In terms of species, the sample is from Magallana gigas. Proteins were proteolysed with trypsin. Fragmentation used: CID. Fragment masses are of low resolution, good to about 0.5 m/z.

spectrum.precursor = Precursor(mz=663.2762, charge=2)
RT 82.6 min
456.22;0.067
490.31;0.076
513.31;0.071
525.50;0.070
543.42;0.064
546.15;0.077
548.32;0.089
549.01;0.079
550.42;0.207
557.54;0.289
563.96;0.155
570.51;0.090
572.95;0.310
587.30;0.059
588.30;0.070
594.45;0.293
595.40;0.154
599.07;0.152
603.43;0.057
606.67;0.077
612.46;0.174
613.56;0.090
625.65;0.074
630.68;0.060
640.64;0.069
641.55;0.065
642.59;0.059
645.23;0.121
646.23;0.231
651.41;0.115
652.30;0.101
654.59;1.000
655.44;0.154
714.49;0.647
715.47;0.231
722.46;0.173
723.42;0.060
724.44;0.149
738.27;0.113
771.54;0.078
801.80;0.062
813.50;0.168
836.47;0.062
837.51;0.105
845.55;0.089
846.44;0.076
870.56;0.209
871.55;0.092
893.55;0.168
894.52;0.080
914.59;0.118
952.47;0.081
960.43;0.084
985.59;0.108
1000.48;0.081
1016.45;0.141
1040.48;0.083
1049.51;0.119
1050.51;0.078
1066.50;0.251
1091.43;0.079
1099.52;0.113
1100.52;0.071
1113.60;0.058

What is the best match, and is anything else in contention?
FSMDTRYDQY [confident]

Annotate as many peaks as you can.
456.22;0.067 [none]
490.31;0.076 [none]
513.31;0.071 [none]
525.50;0.070 [none]
543.42;0.064 [none]
546.15;0.077 [none]
548.32;0.089 [none]
549.01;0.079 [none]
550.42;0.207 [none]
557.54;0.289 [none]
563.96;0.155 [none]
570.51;0.090 [none]
572.95;0.310 [b9²⁺]
587.30;0.059 [none]
588.30;0.070 [y4]
594.45;0.293 [none]
595.40;0.154 [none]
599.07;0.152 [none]
603.43;0.057 [none]
606.67;0.077 [none]
612.46;0.174 [none]
613.56;0.090 [none]
625.65;0.074 [none]
630.68;0.060 [none]
640.64;0.069 [none]
641.55;0.065 [none]
642.59;0.059 [none]
645.23;0.121 [none]
646.23;0.231 [none]
651.41;0.115 [none]
652.30;0.101 [none]
654.59;1.000 [precursor-H2O²⁺]
655.44;0.154 [none]
714.49;0.647 [none]
715.47;0.231 [none]
722.46;0.173 [none]
723.42;0.060 [none]
724.44;0.149 [none]
738.27;0.113 [b6]
771.54;0.078 [none]
801.80;0.062 [none]
813.50;0.168 [none]
836.47;0.062 [none]
837.51;0.105 [none]
845.55;0.089 [y6]
846.44;0.076 [none]
870.56;0.209 [none]
871.55;0.092 [none]
893.55;0.168 [none]
894.52;0.080 [none]
914.59;0.118 [none]
952.47;0.081 [none]
960.43;0.084 [y7]
985.59;0.108 [none]
1000.48;0.081 [none]
1016.45;0.141 [b8]
1040.48;0.083 [none]
1049.51;0.119 [none]
1050.51;0.078 [none]
1066.50;0.251 [none]
1091.43;0.079 [y8]
1099.52;0.113 [none]
1100.52;0.071 [none]
1113.60;0.058 [none]

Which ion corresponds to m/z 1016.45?
m/z 1016.45 = b8; the first 8 residues (FSMDTRYD), charge 1+.